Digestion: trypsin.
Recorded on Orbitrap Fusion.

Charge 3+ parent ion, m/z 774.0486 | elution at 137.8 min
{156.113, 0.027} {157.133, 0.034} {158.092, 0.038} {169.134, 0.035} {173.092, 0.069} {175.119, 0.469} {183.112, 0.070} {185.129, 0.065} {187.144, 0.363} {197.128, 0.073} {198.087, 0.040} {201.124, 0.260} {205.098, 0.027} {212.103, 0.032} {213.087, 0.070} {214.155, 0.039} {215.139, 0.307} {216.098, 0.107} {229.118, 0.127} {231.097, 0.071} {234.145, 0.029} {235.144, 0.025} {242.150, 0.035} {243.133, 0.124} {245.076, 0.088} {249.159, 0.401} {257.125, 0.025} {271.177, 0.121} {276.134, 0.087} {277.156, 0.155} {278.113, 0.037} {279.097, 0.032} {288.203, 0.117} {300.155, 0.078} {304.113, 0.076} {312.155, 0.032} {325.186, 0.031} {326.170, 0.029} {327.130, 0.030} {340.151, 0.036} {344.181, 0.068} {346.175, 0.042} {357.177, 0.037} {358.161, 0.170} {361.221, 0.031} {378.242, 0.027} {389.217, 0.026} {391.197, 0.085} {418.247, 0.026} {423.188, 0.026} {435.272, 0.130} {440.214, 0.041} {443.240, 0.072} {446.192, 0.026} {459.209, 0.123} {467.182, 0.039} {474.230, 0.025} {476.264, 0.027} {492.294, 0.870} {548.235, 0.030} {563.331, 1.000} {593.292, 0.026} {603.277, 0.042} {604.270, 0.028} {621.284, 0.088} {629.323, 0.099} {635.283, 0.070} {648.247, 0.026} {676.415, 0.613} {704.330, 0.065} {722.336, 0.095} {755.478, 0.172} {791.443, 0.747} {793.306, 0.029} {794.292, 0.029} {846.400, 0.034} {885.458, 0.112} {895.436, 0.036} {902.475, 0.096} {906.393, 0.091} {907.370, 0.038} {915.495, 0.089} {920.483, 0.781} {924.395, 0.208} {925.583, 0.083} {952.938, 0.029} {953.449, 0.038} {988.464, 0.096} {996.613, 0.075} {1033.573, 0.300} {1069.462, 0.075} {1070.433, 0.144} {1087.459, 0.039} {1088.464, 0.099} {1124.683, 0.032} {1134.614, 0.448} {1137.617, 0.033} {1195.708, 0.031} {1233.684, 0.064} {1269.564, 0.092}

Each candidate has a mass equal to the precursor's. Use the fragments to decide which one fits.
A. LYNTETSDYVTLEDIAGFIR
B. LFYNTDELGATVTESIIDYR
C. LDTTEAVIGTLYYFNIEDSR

Option: A; peptide: LYNTETSDYVTLEDIAGFIR.

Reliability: 0.99
Peak identities:
157.13: int IA-CO
158.09: y1-NH3
175.12: y1
183.11: int VT-H2O
185.13: int IA
187.14: int TL-CO
197.13: int TL-H2O
198.09: int NT-H2O
201.12: int VT
205.10: int GF
213.09: int TE-H2O
215.14: int TL
216.10: int NT
229.12: int DI
231.10: int TE
242.15: int IAG
243.13: int LE
245.08: int ED
249.16: a2
271.18: y2-NH3
276.13: int AGF
277.16: b2
278.11: int YN
279.10: int DY
288.20: y2
300.16: int DIA
304.11: int TSD
326.17: int TLE-H2O
340.15: int LED-H2O
344.18: int TLE
357.18: int DIAG
358.16: int LED
389.22: int IAGF
391.20: b3
418.25: y3-NH3
435.27: y3
446.19: int NTET
459.21: int TLED
492.29: y4
563.33: y5
593.29: a5
603.28: b5-H2O
621.28: b5
676.42: y6
704.33: b6-H2O
722.34: b6
791.44: y7
902.48: y8-H2O
906.39: b8-H2O
907.37: b8-NH3
920.48: y8
924.40: b8
1033.57: y9
1070.43: b9-NH3
1087.46: b9
1134.61: y10
1233.68: y11
1269.56: b11-H2O